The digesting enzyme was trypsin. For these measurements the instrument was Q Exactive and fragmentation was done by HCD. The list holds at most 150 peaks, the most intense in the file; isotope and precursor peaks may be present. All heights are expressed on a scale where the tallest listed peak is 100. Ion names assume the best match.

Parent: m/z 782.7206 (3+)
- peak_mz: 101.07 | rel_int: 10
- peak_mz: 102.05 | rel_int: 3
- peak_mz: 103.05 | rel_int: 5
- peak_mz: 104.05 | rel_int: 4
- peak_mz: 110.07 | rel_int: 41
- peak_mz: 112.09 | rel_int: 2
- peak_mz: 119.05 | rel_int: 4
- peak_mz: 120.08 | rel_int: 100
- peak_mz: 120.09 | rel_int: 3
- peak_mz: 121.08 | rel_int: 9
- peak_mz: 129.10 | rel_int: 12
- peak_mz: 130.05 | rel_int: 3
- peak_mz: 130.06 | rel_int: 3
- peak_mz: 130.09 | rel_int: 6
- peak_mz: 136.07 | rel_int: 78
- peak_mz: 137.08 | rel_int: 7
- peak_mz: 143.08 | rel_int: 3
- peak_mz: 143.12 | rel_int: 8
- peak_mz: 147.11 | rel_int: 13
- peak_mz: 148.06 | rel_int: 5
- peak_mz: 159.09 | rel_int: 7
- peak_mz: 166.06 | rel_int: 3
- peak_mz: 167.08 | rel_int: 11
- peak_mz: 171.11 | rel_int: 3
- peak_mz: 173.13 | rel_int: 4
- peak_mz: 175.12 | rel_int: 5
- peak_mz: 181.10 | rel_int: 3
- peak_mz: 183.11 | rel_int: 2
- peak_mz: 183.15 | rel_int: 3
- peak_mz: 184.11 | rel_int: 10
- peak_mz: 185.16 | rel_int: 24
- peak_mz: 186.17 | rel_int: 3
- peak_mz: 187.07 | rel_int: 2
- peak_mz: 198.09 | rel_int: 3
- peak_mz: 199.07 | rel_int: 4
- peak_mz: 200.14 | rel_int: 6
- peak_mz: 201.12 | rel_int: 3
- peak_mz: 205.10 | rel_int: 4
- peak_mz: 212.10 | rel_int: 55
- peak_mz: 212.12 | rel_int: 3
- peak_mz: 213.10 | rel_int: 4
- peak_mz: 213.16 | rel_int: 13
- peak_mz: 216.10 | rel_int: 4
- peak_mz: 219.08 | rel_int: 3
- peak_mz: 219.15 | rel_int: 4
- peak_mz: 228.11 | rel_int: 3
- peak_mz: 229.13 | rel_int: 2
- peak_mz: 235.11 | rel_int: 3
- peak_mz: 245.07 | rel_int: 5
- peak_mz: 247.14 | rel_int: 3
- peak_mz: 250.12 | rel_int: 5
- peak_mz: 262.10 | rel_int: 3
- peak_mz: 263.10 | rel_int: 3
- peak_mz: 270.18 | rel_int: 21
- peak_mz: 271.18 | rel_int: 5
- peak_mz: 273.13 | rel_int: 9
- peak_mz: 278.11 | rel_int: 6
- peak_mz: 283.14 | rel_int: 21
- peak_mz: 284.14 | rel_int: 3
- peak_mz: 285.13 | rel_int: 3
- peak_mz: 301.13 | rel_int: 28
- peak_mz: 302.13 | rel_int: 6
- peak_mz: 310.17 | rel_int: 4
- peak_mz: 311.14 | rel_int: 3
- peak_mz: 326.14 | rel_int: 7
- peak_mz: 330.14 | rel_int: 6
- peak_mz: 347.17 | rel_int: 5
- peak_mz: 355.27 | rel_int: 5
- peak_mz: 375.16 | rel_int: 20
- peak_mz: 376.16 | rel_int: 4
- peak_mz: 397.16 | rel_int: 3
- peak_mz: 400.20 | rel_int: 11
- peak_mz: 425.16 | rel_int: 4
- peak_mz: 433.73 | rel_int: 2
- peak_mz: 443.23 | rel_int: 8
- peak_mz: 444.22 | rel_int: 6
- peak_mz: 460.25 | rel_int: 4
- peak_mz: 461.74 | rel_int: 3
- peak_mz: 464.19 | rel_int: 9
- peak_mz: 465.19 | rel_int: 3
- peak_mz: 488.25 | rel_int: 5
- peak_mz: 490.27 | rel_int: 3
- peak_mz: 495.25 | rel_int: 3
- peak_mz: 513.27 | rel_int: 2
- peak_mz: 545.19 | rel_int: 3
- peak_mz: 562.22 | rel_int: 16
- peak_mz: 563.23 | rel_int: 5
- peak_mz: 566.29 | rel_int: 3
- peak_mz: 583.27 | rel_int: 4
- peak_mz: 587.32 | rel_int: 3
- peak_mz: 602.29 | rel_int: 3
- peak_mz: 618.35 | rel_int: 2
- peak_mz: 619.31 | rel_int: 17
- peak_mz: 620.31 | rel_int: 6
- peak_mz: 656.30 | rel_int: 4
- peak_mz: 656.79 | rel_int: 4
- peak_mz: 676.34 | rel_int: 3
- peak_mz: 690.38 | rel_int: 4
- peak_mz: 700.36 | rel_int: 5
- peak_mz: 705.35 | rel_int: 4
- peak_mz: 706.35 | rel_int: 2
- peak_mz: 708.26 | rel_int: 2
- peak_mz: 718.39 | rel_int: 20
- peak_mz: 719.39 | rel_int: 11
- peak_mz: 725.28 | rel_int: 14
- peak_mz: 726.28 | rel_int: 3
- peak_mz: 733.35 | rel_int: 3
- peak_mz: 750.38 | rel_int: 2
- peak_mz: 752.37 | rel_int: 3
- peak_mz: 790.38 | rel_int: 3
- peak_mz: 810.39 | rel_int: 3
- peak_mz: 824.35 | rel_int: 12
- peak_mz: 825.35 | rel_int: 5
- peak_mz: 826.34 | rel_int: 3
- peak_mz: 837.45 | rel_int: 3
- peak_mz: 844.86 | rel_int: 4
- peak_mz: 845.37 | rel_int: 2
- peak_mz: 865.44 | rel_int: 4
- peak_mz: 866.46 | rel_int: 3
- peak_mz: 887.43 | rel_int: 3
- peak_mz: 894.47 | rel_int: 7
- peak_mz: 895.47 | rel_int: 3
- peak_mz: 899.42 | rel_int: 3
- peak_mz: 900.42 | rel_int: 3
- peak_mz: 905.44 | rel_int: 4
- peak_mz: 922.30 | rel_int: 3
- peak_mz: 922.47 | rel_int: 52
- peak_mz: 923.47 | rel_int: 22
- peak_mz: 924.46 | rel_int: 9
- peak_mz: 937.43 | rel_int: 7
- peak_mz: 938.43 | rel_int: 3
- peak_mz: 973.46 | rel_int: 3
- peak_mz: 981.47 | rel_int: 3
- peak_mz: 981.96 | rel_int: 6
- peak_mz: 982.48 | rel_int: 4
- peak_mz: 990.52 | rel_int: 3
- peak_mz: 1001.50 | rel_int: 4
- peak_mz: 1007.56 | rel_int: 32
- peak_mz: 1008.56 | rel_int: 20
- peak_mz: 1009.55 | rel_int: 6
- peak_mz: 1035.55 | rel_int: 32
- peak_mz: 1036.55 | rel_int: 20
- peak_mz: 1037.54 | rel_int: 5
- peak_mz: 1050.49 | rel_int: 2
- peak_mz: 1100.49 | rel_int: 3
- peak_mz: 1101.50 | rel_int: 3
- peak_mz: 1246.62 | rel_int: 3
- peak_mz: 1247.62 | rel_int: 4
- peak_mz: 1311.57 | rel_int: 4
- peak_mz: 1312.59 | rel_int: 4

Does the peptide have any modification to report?
No modifications to list.

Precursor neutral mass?
The calculation (m/z − 1.00728) × 3 returns 2345.140 Da.

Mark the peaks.
148.06 (y1), 262.10 (y2), 425.16 (y3), 562.22 (y4), 725.28 (y5), 824.35 (y6), 937.43 (y7), 1100.49 (y8), 1311.57 (y10), 656.30 (y10++), 490.27 (b4), 619.31 (b5), 718.39 (b6), 865.44 (b7), 922.47 (b8), 461.74 (b8++), 1035.55 (b9), 705.35 (b12++), 130.05 (y1-H2O), 245.07 (y2-NH3), 545.19 (y4-NH3), 708.26 (y5-NH3), 602.29 (b5-NH3), 700.36 (b6-H2O), 905.44 (b8-NH3), 690.38 (a6), 837.45 (a7), 1007.56 (a9), 143.12 (internal LG-CO), 171.11 (internal LG), 184.11 (internal PN-CO), 185.16 (internal LV-CO), 205.10 (internal FG), 212.10 (internal PN), 213.16 (internal LV), 219.15 (internal VF-CO), 247.14 (internal VF), 250.12 (internal NY-CO), 273.13 (internal YH-CO), 278.11 (internal NY), 301.13 (internal YH), 375.16 (internal PNY), 400.20 (internal VYH), 464.19 (internal YHY), 488.25 (internal LPNY), 587.32 (internal PNYLV), 750.38 (internal PNYLVY), 102.05 (imm E), 110.07 (imm H), 112.09 (imm R-NH3), 120.08 (imm F), 136.07 (imm Y), 121.08 (imm F 13C), 137.08 (imm Y 13C), 186.17 (internal LV-CO 13C), 213.10 (internal PN 13C), 302.13 (internal YH 13C), 376.16 (internal PNY 13C), 465.19 (internal YHY 13C), 563.23 (y4 13C), 620.31 (b5 13C), 719.39 (b6 13C), 726.28 (y5 13C), 825.35 (y6 13C), 923.47 (b8 13C), 938.43 (y7 13C), 1008.56 (a9 13C), 1036.55 (b9 13C), 1101.50 (y8 13C), 1312.59 (y10 13C)

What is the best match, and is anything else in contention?
RLGYEVFGLPNYLVYHYNE (near certain)

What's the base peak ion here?
What appears at m/z 120.08 is imm F, namely the immonium ion of phenylalanine.

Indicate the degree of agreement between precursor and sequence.
Against the calculated m/z of 782.7233, the error is -3.4 ppm.

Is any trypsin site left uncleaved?
missed=1; after R1.

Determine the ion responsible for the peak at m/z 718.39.
That peak, m/z 718.39, is b6: the first 6 residues (RLGYEV), charge 1+.